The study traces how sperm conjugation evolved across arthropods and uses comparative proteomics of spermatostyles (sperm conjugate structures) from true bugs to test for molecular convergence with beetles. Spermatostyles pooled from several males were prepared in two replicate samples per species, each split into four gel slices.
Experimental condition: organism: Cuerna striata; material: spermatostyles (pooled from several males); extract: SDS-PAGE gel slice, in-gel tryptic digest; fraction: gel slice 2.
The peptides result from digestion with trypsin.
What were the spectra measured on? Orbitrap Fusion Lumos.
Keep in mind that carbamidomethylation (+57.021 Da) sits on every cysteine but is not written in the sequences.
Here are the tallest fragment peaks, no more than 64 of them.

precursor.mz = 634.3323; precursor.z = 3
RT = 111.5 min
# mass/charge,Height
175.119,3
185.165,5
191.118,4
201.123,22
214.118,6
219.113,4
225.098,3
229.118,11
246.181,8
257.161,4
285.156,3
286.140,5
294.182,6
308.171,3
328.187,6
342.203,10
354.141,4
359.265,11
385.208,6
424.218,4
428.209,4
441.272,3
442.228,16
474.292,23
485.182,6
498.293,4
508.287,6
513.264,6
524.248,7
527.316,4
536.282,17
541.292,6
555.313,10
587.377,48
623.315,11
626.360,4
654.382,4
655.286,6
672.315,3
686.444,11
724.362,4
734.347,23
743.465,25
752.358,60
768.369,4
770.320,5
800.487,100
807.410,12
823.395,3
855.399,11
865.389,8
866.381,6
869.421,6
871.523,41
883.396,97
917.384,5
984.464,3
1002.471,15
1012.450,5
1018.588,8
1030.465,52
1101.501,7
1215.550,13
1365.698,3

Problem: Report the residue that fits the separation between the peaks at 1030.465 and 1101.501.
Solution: The gap amounts to 71.036; the matching residue is alanine (A) at residue mass 71.037.

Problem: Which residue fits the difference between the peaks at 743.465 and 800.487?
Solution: A gap of 57.022 fits glycine (G), residue mass 57.021.

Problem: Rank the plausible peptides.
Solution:
1. DLGIHSEMFAGGVIDLVK, probability 0.99

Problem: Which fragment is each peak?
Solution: 191.118 internal FA-CO, 201.123 a2, 214.118 internal GGV, 219.113 internal FA, 225.098 internal HS, 229.118 b2, 246.181 y2, 285.156 internal AGGV, 286.140 b3, 308.171 internal GIH, 328.187 internal VID, 342.203 internal IDL, 354.141 internal HSE, 359.265 y3, 385.208 internal GVID, 441.272 internal VIDL, 474.292 y4, 485.182 internal HSEM, 508.287 a5, 536.282 b5, 587.377 y5, 623.315 b6, 686.444 y6, 724.362 a7, 734.347 b7-H2O, 743.465 y7, 752.358 b7, 800.487 y8, 855.399 a8, 865.389 b8-H2O, 871.523 y9, 883.396 b8, 1002.471 a9, 1012.450 b9-H2O, 1018.588 y10, 1030.465 b9, 1101.501 b10, 1215.550 b12, 1365.698 y13

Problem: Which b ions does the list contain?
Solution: b2, b3, b5, b6, b7, b8, b9, b10 and b12.

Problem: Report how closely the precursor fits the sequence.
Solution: By calculation the m/z is 634.3328, which means an error of -0.7 ppm.

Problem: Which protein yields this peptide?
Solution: Acetyl-CoA hydrolase/transferase C-terminal domain-containing protein (g.36014, A0A1B6EHH6, Cuerna arida), residues 48 to 65; number of other genes with the same peptide: 1.